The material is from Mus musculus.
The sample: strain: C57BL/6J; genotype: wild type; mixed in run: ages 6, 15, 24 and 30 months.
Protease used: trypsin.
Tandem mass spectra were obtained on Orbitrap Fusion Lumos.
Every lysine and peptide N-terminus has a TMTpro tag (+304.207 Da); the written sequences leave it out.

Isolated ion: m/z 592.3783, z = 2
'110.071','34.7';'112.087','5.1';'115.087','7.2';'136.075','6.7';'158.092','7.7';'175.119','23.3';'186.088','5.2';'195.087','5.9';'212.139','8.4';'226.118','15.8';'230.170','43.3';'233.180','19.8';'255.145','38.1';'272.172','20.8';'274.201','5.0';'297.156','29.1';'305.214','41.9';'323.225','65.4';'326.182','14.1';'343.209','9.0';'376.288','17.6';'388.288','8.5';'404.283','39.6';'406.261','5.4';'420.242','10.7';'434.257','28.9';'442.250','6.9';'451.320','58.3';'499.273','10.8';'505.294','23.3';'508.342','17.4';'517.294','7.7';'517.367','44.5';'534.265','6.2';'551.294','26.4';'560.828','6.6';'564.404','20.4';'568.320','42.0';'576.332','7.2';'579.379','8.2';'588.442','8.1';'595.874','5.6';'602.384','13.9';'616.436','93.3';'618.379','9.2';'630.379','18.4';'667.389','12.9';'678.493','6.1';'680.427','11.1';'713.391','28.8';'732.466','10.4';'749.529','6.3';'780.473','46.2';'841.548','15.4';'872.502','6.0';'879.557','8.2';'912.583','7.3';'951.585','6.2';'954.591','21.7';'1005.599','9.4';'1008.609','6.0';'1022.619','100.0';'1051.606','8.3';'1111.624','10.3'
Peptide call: VLVPQAPR [99%]
Modified residues: only the fixed ones
Formula: C48[13C]7H95N13[15N]2O13
Precursor error: +0.9 ppm
Intensity explained: 43%
Source protein: Alpha-1,6-mannosyl-glycoprotein 2-beta-N-acetylglucosaminyltransferase (Mgat2, Q921V5)
Protein positions: 359-366
Order not fixed by the main ion series: P4-Q5
Peak annotations: 616.436 is b3, 780.473 is y7, 517.367 is b2, 568.320 is y5, 305.214 is tag ion, 404.283 is b1, 255.145 is y2-NH3, 297.156 is int PQA, 551.294 is y5-NH3, 175.119 is y1, 272.172 is y2, 376.288 is a1, 841.548 is b5, 326.182 is y3-NH3, 667.389 is y6, 343.209 is y3, 588.442 is a3, 158.092 is y1-NH3, 912.583 is b6, 112.087 is R-NH3 immonium